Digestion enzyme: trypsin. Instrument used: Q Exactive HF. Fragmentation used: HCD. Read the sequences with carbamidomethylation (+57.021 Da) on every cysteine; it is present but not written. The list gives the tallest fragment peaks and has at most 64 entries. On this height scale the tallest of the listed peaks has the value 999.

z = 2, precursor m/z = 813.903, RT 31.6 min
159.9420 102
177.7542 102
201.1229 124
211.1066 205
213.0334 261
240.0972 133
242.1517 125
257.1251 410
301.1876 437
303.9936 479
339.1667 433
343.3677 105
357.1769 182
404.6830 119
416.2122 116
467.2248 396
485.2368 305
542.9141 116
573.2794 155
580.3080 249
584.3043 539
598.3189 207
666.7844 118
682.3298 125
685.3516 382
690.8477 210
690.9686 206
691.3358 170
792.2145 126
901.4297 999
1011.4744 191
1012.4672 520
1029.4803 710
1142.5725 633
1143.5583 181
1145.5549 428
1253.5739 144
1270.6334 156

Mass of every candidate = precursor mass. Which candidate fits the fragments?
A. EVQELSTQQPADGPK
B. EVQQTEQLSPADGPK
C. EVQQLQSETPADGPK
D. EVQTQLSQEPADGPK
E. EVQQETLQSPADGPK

Which one? C, EVQQLQSETPADGPK. Matching b and y ions: 5 for A, 7 for B, 11 for C, 5 for D and 7 for E.

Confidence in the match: confident
Annotated peaks: 201.1229 a2 | 211.1066 b2-H2O | 242.1517 QL internal | 257.1251 QQ internal | 301.1876 y3 | 339.1667 b3-H2O | 357.1769 b3 | 416.2122 y4 | 467.2248 b4-H2O | 485.2368 b4 | 580.3080 b5-H2O | 584.3043 y6 | 598.3189 b5 | 685.3516 y7 | 690.8477 y13-H2O 2+ | 691.3358 y13-NH3 2+ | 901.4297 y9 | 1011.4744 y10-H2O | 1012.4672 y10-NH3 | 1029.4803 y10 | 1142.5725 y11 | 1270.6334 y12